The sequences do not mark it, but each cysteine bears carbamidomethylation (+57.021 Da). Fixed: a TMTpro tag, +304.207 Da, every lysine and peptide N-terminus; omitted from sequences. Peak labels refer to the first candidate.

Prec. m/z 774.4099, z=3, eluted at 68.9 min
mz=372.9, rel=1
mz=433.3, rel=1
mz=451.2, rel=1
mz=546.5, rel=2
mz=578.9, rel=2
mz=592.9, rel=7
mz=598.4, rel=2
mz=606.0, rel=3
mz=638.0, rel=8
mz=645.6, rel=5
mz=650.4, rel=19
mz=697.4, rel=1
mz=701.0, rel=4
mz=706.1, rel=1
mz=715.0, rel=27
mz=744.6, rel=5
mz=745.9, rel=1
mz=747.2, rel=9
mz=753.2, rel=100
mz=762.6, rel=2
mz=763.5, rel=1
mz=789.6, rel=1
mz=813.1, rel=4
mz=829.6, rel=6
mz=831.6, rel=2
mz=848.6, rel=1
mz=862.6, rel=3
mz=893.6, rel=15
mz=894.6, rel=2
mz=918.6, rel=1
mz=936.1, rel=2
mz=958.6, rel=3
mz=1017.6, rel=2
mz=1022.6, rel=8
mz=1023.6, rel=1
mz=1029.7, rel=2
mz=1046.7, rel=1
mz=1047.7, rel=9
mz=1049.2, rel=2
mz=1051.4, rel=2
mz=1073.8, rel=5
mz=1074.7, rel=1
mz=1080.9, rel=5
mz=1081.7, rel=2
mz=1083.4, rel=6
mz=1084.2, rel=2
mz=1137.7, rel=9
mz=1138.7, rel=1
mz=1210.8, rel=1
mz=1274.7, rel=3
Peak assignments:
ion	m/z
y7	893.6
y8	1022.6
y9	1137.7
y10	1274.7
y10²⁺	638.0
b2	546.5
b3	645.6
b4	744.6
b5	831.6
b7	1047.7
b9²⁺	650.4
b10²⁺	715.0
b12²⁺	813.1
b13²⁺	862.6
b7-H2O	1029.7
y7+i	894.6
y8+i	1023.6
y9+i	1138.7
Best candidate: QLVVSSEHDEPVVM(ox)YLR - 99%
Modified residues: oxidation on M14
Theoretical neutral mass: 2320.2058 Da
Mass error: +0.9 ppm
Explained intensity: 41%
Source protein: DNA-directed RNA polymerase subunit alpha (rpoA, A0A5P2DM93)
Neutral mass: 2320.208 Da

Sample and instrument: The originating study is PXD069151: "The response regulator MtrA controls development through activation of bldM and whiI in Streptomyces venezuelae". The specimen is from Streptomyces venezuelae. Sample details: strain: NRRL B-65442; material: mycelium from agar colonies; time: 5 days; mixed channels: wild type and mtrA deletion, each on MYM agar and R2YE agar; genome: NZ_CP018074.1. Digestion was done with trypsin. Acquisition: CID on Orbitrap Eclipse. Expect fragment mass errors of up to 0.5 m/z.